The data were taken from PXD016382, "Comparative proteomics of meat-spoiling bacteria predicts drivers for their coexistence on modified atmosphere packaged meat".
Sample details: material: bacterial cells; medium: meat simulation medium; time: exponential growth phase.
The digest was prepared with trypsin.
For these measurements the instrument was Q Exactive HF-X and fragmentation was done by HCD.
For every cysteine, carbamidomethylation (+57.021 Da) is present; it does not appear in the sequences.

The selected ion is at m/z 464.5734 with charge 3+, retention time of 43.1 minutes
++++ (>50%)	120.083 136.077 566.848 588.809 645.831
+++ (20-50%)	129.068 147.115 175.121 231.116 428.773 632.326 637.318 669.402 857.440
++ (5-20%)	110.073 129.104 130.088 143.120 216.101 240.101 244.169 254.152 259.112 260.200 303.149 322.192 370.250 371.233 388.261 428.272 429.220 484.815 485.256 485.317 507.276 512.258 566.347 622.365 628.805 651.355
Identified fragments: 175.121 -> y1 +R; 322.192 -> y2 +F; 485.256 -> y3 +Y; 857.440 -> y6 +PQF; 429.220 -> y6 2+; 507.276 -> y7 2+ +R; 588.809 -> y8 2+ +Y; 645.831 -> y9 2+ +N; 216.101 -> b2 +TN; 632.326 -> b5 +YRP; 637.318 -> y9-NH3 2+; 120.083 -> immonium F; 136.077 -> immonium Y
Top hit: TNYRPQFYFR
ID confidence: 99%
Runners-up: n/a
PTMs: none | Molecular formula: C66H90N18O16 | Calculated monoisotopic mass: 1390.6782 Da | Mass error: +14.5 ppm | Cleavages seen: 8 of 9 | Precursor neutral mass: 1390.698 Da | Residues whose order the peaks leave open: Q6-F7